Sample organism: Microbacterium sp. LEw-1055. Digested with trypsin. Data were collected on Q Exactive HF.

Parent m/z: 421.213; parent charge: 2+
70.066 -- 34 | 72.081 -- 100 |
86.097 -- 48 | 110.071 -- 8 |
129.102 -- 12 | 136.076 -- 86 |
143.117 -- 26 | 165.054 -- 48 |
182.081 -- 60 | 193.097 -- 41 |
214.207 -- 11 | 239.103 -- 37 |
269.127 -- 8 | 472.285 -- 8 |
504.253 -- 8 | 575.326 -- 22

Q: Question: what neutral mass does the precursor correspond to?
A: 840.411 Da, found by subtracting 1.00728 from the m/z and multiplying the difference by 2.

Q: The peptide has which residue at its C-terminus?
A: It is tyrosine (Y).

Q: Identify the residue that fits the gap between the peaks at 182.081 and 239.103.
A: Here the gap is 57.022, a match for glycine (G) with its residue mass of 57.021.

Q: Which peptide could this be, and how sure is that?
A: {"ERFAVGY": 0.98}

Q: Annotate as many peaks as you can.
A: 72.081 = imm. V, 136.076 = imm. Y, 182.081 = y1, 239.103 = y2, 504.253 = b4, 269.127 = b2-NH3

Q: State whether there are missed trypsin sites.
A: 1, on the C-terminal side of R2.